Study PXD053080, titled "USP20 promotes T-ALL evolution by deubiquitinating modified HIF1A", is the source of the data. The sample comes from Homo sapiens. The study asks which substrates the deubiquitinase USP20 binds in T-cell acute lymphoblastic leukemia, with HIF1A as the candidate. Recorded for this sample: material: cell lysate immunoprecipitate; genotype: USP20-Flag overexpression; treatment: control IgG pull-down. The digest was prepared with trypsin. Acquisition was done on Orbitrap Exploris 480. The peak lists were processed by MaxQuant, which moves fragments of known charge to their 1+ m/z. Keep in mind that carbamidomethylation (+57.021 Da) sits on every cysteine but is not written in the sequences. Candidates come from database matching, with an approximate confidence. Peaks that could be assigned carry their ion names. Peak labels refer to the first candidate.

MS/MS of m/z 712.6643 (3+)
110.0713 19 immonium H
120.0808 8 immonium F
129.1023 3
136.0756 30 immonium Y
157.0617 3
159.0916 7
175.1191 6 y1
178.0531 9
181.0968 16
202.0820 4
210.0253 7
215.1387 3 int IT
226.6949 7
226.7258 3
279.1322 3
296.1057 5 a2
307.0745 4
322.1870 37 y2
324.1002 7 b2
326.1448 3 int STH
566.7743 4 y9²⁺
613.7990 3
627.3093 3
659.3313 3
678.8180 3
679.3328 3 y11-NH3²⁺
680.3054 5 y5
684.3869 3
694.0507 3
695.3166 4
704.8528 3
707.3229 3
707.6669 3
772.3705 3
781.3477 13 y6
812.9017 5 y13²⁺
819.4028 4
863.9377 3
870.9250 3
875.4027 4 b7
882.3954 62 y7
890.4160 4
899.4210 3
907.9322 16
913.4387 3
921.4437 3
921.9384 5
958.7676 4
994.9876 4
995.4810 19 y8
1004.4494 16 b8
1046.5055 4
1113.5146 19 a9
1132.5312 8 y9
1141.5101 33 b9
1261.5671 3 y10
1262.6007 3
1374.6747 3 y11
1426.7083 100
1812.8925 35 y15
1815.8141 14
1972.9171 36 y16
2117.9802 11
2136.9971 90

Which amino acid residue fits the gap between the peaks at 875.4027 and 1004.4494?
Gap 129.0467: glutamate (E), residue mass 129.0426.

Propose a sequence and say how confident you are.
YCSTHLLEHITTNEDFR (confidence 99%)